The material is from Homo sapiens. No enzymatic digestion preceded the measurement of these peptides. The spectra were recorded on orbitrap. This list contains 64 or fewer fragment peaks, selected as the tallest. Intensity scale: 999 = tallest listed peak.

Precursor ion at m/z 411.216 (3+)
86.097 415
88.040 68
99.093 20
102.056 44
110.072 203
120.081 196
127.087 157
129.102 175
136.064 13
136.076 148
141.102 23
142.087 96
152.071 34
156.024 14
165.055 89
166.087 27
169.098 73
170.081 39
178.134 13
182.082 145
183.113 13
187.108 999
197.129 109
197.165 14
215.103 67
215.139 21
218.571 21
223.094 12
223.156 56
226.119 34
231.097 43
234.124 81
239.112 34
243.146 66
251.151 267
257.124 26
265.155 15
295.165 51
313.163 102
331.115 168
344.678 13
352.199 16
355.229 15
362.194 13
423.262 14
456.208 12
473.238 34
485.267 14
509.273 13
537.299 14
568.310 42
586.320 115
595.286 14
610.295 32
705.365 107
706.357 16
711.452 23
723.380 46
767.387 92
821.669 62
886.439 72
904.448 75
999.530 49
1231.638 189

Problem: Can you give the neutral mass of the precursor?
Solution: It comes to 1230.626 Da, via (m/z − 1.00728) × 3.

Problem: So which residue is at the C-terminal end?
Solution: Tyrosine, i.e. Y.

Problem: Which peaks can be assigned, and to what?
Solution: 182.082 y1 +Y; 295.165 y2 +L; 423.262 y3 +K; 537.299 y4 +N; 767.387 y6 +TE; 904.448 y7 +H; 509.273 y8++ +I; 215.103 b2 +DV; 886.439 y7-H2O; 999.530 y8-H2O; 88.040 a1; 187.108 a2; 1231.638 parent; 223.156 int(IH-CO); 231.097 int(TE); 239.112 int(HT); 243.146 int(NK); 251.151 int(IH); 352.199 int(IHT); 473.238 int(TENK); 86.097 immonium L/I; 102.056 immonium E; 110.072 immonium H; 136.076 immonium Y

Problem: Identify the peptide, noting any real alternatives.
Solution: DVIHTENKLY - 0.99

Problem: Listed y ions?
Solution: y1, y2, y3, y4, y6, y7 and y8.

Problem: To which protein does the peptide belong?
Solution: Cyclin-dependent kinase 2 (CDK2, P24941), residues 68 to 77.